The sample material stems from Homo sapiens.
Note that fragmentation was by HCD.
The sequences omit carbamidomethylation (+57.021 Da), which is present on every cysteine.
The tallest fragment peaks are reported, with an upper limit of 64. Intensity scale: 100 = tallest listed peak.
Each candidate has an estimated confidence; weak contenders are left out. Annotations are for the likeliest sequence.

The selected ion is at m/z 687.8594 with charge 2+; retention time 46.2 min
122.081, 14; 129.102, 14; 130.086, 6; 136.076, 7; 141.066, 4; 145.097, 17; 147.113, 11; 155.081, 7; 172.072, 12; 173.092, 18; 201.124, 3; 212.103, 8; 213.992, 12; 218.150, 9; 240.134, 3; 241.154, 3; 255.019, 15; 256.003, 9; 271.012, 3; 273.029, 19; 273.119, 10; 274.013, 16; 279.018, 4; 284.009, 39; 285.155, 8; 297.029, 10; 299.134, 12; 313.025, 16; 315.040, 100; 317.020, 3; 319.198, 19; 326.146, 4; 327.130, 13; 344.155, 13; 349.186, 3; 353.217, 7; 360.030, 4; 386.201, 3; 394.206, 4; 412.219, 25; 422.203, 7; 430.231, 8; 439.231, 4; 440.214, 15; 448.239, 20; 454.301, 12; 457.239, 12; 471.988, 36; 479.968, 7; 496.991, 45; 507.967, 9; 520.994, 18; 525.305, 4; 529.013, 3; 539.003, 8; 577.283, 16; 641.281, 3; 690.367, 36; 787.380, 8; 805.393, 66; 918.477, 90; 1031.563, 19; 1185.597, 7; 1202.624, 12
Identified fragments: 147.113 -> y1, 218.150 -> y2, 319.198 -> y3, 448.239 -> y4, 577.283 -> y5, 690.367 -> y6, 805.393 -> y7, 918.477 -> y8, 1031.563 -> y9, 1202.624 -> y11, 173.092 -> b2, 344.155 -> b4, 457.239 -> b5, 129.102 -> y1-18, 130.086 -> y1-17, 201.124 -> y2-17, 430.231 -> y4-18, 787.380 -> y7-18, 1185.597 -> y11-17, 155.081 -> b2-18, 212.103 -> b3-18, 326.146 -> b4-18, 327.130 -> b4-17, 439.231 -> b5-18, 440.214 -> b5-17, 145.097 -> a2, 172.072 -> internal GN, 273.119 -> internal TGN, 285.155 -> internal GNL, 386.201 -> internal TGNL
Putative IDs:
1. ATGNLLDLEETAK [near certain, 99%]
Monoisotopic mass: 1373.7038 Da; Intensity explained: 50%; Backbone bonds with an ion: 10 of 12; Protein: Low density lipoprotein receptor adapter protein 1 (LDLRAP1, Q5SW96); Location: 208-220; Measured neutral mass: 1373.704 Da; Stretches of unproven order: A1-T2, G3-N4